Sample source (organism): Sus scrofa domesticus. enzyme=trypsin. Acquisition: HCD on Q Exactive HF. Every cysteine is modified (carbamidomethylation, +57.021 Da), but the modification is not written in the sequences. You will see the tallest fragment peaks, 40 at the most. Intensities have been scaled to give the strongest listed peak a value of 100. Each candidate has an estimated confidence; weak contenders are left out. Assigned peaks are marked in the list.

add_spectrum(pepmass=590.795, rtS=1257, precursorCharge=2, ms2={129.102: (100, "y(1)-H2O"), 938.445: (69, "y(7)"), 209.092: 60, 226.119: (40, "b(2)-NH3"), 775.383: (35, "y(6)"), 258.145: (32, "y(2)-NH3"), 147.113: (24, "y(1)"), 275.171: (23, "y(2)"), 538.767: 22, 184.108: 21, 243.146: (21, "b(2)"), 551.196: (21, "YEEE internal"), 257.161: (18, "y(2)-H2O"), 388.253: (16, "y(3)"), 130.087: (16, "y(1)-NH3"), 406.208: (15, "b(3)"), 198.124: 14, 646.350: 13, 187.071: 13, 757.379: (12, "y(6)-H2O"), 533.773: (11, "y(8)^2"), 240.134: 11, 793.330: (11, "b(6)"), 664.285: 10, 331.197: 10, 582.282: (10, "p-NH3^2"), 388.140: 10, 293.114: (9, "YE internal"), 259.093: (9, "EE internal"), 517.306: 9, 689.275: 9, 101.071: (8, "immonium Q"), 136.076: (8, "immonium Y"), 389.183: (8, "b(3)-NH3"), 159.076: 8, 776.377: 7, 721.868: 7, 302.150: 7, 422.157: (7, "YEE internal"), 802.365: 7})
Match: NKYEEEIQK (0.99)
Modified residues: none | Monoisotopic mass: 1179.5772 Da | Bonds covered: 6 of 8 | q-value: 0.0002 | Measured neutral mass: 1179.575 Da